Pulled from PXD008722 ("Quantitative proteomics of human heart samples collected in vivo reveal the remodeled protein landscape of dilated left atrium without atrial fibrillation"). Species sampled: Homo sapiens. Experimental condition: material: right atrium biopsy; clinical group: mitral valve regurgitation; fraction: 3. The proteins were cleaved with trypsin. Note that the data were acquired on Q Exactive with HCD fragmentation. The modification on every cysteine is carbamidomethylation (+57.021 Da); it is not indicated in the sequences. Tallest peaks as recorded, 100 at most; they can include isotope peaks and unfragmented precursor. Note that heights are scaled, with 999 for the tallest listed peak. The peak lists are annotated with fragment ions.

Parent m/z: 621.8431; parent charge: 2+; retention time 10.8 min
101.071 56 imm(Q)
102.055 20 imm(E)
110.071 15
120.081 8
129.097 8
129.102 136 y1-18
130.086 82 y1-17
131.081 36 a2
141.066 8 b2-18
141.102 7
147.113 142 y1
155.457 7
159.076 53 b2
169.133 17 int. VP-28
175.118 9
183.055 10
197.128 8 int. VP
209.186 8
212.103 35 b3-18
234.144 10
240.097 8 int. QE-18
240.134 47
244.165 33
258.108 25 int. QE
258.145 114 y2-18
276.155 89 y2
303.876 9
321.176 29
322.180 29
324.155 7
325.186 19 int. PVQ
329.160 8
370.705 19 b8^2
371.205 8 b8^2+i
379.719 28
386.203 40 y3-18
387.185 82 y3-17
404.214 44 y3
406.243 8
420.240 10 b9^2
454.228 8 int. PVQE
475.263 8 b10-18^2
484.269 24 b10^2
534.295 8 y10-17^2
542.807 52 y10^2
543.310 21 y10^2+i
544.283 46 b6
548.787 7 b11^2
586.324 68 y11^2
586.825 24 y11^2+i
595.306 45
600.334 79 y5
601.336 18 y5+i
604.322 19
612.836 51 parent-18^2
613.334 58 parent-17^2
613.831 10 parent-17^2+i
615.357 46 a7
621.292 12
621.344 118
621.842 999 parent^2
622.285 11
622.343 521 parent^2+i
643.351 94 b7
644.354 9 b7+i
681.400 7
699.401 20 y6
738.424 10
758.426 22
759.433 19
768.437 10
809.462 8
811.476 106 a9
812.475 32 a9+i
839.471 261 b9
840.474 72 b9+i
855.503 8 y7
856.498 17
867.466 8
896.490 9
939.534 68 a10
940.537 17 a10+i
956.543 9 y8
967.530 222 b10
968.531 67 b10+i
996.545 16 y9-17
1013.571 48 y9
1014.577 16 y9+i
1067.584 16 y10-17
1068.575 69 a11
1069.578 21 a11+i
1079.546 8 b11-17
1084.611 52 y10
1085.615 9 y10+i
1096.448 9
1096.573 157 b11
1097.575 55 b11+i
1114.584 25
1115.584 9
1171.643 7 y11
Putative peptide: ASAGTRVPVQEK (confidence 99%)
Modified residues: none; Elemental formula: C52H91N17O18; Precursor mass error: -0.9 ppm; Share of listed intensity explained: 88%; Cleavages seen: 11 of 11; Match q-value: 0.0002; Protein: Tuberin (TSC2, P49815); Residues: 1169-1180; Taxon: Homo sapiens; Observed mass: 1241.672 Da; Order not fixed by the main ion series: none